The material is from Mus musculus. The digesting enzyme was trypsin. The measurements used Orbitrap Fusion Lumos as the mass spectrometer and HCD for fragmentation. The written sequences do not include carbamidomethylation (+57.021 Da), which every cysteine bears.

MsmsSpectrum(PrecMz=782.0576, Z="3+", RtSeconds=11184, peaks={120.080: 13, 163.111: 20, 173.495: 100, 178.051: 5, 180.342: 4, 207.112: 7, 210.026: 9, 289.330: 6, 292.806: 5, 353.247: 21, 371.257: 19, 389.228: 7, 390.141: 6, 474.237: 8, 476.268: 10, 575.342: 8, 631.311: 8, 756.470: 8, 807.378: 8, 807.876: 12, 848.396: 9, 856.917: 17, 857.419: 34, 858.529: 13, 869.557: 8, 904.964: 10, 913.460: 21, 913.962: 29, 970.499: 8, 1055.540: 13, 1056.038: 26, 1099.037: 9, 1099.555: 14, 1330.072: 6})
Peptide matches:
1. FSGNLLVSLLGTWSDTSSGGPAR and a sodium ion in place of a proton (+21.982 Da), position not fixed by the fragments - tentative
Neutral mass: 2343.151 Da
Marked peaks: 120.080 F immonium | 207.112 a2 | 631.311 y7 | 807.378 y16++ | 807.876 y16++ isotope | 848.396 y17-NH3++ | 856.917 y17++ | 857.419 y17++ isotope | 913.460 y18++ | 913.962 y18++ isotope | 1055.540 y21++ | 1056.038 y21++ isotope | 1099.037 y22++